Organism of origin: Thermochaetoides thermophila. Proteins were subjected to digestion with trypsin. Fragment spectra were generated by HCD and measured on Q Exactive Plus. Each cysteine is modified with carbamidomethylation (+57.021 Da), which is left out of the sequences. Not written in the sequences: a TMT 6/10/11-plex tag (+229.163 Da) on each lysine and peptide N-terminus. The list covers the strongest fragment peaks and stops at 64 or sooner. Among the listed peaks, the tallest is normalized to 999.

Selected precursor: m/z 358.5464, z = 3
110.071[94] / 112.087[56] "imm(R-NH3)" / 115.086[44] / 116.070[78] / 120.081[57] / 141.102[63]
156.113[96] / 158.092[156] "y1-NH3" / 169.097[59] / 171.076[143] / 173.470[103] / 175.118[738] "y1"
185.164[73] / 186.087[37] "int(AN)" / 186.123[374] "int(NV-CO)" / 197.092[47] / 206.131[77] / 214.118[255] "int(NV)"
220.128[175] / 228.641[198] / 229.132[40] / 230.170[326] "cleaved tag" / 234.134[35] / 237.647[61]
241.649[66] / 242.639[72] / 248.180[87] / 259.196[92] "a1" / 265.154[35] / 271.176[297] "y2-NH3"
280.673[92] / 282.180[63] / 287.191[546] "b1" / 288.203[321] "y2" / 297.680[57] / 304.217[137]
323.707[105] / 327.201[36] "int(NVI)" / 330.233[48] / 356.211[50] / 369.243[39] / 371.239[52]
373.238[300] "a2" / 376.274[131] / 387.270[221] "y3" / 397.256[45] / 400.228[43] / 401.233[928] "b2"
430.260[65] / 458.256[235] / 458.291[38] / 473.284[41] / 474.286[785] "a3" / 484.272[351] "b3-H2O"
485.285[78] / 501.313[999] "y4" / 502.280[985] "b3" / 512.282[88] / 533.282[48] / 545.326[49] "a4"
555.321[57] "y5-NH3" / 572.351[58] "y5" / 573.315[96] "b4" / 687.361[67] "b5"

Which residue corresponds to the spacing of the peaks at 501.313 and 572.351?
The gap is 71.038, which matches alanine (A), residue mass 71.037.

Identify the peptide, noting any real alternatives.
1. GNTANVIR 0.99

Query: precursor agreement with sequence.
The m/z calculates to 358.5470, so the error is -1.7 ppm.

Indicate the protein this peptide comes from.
ADP/ATP translocase (CTHT_0015330, G0S1Y8, Chaetomium thermophilum), residues 81 to 88.

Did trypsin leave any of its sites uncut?
Count: 0.